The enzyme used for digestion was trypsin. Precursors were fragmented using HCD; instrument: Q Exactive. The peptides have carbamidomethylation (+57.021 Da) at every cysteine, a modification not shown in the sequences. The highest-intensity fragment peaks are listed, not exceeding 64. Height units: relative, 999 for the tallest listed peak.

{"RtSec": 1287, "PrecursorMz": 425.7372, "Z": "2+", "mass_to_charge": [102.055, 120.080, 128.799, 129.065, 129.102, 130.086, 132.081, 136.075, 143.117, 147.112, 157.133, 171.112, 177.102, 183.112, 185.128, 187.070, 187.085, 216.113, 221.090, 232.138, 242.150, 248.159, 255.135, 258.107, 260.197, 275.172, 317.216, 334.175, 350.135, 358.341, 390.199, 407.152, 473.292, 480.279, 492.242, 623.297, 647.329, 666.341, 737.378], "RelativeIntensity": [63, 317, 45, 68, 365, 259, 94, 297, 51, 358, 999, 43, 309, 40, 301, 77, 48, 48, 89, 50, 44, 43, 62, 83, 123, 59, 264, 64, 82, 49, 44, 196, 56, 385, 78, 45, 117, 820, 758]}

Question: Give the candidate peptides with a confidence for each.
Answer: LAGEYGLK
Match confidence: very strong, 99%

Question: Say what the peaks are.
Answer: 102.055 (immonium E) | 129.065 (internal-AG) | 129.102 (y1-H2O) | 130.086 (y1-NH3) | 136.075 (immonium Y) | 143.117 (internal-GL-CO) | 147.112 (y1) | 157.133 (a2) | 171.112 (internal-GL) | 185.128 (b2) | 187.070 (internal-GE) | 221.090 (internal-YG) | 242.150 (b3) | 258.107 (internal-AGE) | 260.197 (y2) | 317.216 (y3) | 334.175 (internal-YGL) | 350.135 (internal-GEY) | 407.152 (internal-GEYG) | 480.279 (y4) | 666.341 (y6) | 737.378 (y7)

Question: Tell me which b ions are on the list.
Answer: b2 and b3.